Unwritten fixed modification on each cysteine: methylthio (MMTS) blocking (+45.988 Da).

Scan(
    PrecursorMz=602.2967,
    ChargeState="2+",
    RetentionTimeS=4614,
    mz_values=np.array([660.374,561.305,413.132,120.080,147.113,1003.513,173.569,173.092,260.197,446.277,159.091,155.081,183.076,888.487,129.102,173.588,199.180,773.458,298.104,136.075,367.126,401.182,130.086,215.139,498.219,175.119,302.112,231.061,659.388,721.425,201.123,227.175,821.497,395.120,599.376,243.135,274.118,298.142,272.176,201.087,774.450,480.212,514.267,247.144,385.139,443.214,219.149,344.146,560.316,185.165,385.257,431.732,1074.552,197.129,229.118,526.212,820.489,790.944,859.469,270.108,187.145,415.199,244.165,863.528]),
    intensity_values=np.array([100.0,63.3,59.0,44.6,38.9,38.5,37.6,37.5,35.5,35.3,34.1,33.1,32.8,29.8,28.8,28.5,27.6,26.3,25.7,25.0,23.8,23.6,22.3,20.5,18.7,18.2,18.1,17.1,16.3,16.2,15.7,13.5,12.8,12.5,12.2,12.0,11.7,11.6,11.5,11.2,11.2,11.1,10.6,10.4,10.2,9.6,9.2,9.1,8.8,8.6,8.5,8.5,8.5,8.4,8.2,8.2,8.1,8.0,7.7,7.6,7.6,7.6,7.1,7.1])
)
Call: EADDIVN[Deamidated]WLK
Assignment confidence: 0.99
Modified residues: deamidation on N7; Theoretical neutral mass: 1202.5819 Da; Cleavages seen: 9 of 9; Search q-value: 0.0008; Protein match: Protein disulfide-isomerase (P4hb, P09103); Species: Mus musculus; Residues whose order the peaks leave open: none
Assignments: y1-H2O 129.102 | y1-NH3 130.086 | y1 147.113 | imm. W 159.091 | a2 173.092 | b2-H2O 183.076 | b2 201.087 | internal DI-CO 201.123 | internal DI 229.118 | internal DD 231.061 | y2 260.197 | internal N[Deamidated]W-CO 274.118 | b3-H2O 298.104 | internal N[Deamidated]W 302.112 | internal DDI 344.146 | internal VN[Deamidated]W 401.182 | b4-H2O 413.132 | internal N[Deamidated]WL 415.199 | internal DDIV 443.214 | y3 446.277 | internal IVN[Deamidated]W 514.267 | b5-H2O 526.212 | y4 561.305 | y5 660.374 | y6 773.458 | y7 888.487 | y8 1003.513 | y9 1074.552

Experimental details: Species sampled: Mus musculus. Sample conditions: material: lacrimal gland; strain: BALB/c; health: healthy control; time: 38 weeks of age; extract: urea lysate, S-Trap tryptic digest. Proteins were digested with trypsin. Acquisition: HCD on Orbitrap Fusion ETD.